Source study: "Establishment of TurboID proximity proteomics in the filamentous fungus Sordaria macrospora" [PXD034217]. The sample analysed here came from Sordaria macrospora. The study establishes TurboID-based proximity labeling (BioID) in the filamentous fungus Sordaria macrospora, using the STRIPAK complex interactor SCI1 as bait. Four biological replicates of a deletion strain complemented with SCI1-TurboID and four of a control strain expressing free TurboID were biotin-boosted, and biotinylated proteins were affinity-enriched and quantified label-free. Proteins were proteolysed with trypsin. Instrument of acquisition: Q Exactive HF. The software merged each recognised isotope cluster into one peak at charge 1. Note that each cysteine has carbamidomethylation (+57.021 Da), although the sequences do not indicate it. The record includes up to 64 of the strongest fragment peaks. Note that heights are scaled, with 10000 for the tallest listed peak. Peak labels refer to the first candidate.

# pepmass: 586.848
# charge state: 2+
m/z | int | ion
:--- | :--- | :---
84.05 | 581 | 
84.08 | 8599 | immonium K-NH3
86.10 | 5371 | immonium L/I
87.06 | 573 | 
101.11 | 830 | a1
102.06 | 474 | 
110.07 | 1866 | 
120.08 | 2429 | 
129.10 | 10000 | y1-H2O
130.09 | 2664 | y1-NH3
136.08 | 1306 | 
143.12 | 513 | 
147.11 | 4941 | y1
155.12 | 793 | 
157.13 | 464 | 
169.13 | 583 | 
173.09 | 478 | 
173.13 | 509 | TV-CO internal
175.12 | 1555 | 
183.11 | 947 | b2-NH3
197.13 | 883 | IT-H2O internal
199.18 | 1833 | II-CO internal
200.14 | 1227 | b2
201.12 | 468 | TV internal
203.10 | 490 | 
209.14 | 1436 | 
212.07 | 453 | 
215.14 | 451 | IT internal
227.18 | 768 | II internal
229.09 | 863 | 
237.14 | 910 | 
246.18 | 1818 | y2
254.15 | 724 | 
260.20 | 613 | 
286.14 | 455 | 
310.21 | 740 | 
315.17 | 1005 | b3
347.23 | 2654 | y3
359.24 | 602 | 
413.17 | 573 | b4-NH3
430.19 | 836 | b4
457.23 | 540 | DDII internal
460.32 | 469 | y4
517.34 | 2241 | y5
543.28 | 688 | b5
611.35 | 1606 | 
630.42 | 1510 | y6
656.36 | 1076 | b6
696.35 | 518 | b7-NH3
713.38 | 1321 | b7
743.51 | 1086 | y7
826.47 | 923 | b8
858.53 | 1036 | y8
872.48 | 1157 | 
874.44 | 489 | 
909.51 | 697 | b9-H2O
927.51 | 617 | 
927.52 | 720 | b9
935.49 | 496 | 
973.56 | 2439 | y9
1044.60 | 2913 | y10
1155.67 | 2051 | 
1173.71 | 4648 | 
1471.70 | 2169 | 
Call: KADDIIGITVK, 0.99
Theoretical neutral mass: 1171.6812 Da
Backbone bonds with an ion: 10 of 10
From protein: Proline--tRNA ligase (SMACR_01158, A0A8S8ZFQ8)
Taxon: Sordaria macrospora
Neutral mass: 1171.681 Da
Residues whose order the peaks leave open: none